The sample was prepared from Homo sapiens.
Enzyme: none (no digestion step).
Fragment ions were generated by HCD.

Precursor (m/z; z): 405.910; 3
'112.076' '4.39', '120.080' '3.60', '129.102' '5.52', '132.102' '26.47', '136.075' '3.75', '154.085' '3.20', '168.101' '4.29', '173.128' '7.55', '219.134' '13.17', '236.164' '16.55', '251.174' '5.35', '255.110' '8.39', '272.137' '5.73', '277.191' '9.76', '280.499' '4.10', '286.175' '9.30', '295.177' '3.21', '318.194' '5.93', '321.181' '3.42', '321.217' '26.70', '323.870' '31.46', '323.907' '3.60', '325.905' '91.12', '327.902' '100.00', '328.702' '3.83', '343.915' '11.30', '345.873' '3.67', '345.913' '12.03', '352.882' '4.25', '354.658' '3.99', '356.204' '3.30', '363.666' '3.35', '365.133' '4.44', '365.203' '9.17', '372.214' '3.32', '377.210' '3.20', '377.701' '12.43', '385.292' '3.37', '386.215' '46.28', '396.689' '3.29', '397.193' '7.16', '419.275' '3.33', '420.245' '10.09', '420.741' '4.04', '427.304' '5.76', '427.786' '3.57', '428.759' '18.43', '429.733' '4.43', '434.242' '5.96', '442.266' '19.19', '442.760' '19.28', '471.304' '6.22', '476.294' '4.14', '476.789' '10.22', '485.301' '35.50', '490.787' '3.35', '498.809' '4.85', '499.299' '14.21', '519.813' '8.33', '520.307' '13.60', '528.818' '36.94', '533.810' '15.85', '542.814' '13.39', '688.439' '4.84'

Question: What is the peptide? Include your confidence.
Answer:
- DRQKSRILSL (confident, 99%)

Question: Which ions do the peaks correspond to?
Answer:
ion	m/z
b(6)(2+)	386.215
y(1)	132.102
b(7)(2+)	442.760
b(9)-H2O(2+)	533.810
b(8)(2+)	499.299
b(9)(2+)	542.814
y(2)	219.134
b(6)-NH3(2+)	377.701
b(2)-NH3	255.110
b(7)-NH3(2+)	434.242
b(2)	272.137
y(6)	688.439
b(8)-NH3(2+)	490.787
b(6)-H2O(2+)	377.210

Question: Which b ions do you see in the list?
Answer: b2, b6, b7, b8 and b9.